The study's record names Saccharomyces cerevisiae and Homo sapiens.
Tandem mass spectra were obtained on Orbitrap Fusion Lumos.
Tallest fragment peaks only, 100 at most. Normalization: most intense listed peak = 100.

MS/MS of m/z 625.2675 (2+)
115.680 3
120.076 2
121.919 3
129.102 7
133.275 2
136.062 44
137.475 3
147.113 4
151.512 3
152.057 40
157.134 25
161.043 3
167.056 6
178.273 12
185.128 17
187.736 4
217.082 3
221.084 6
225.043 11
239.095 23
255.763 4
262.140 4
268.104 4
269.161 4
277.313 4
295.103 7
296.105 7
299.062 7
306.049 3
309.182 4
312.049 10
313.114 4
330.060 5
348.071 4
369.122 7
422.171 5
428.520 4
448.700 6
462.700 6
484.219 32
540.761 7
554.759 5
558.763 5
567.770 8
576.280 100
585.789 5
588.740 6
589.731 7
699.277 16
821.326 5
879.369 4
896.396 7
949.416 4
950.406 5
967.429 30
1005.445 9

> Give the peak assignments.
147.11: y1 +K; 262.14: y2 +D; 422.17: y3 +C(+57.02); 699.28: y5 +YN; 185.13: b2 +AL; 129.10: y1-H2O; 896.40: y7-H3PO4; 448.70: y7-H3PO4++; 967.43: y8-H3PO4; 484.22: y8-H3PO4++; 540.76: y9-H3PO4++; 1005.45: b9-H3PO4; 157.13: a2; 576.28: parent-H3PO4++; 268.10: int(S(+79.97)K-CO); 296.11: int(S(+79.97)K)

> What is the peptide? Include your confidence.
ALAS(+79.97)KYNC(+57.02)DK - 99%

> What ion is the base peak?
m/z 576.280 represents parent-H3PO4++, namely the whole peptide after loss of phosphoric acid.

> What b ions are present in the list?
b2.

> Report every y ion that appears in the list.
y1, y2, y3 and y5.